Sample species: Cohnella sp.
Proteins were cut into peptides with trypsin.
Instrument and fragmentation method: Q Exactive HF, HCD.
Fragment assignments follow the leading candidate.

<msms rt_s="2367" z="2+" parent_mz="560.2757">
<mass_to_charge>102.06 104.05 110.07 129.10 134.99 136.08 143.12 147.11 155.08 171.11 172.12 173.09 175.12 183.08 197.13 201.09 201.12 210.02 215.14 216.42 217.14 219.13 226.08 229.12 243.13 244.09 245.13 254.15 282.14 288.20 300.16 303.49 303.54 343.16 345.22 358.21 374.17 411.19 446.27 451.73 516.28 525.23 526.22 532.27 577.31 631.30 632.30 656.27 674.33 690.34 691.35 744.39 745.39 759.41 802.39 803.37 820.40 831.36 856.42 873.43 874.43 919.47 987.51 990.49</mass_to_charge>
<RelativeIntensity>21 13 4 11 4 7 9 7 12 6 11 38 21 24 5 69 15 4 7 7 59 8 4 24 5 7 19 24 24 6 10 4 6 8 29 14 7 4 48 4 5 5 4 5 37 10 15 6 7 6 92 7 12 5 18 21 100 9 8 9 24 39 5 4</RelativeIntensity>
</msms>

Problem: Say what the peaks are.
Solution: y1 (175.12) | y2 (288.20) | y3 (345.22) | y4 (446.27) | y5 (577.31) | y6 (691.35) | y7 (820.40) | y8 (919.47) | b2 (201.09) | b3 (300.16) | y6-17 (674.33) | y7-18 (802.39) | y7-17 (803.37) | y8-17^2 (451.73) | b2-18 (183.08) | b3-18 (282.14) | b4-18 (411.19) | b5-18 (525.23) | b5-17 (526.22) | b6-18 (656.27) | a1 (102.06) | a2 (173.09) | internal-AV-28 (143.12) | internal-AV (171.11) | internal-VE-28 (201.12) | internal-EN-18 (226.08) | internal-VE (229.12) | internal-EN (244.09) | internal-VEN (343.16) | immonium M (104.05)

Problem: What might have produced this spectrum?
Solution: EAVENMTGLR
How sure: firm, 99%
Further peaks fit a co-eluting peptide: MIELDGTPNK, charge 2, m/z 559.28; its peaks: y1 (147.11) | b2 (245.13) | y3 (358.21) | b3 (374.17) | y5 (516.28) | y6 (631.30) | y7 (744.39) | y8 (873.43)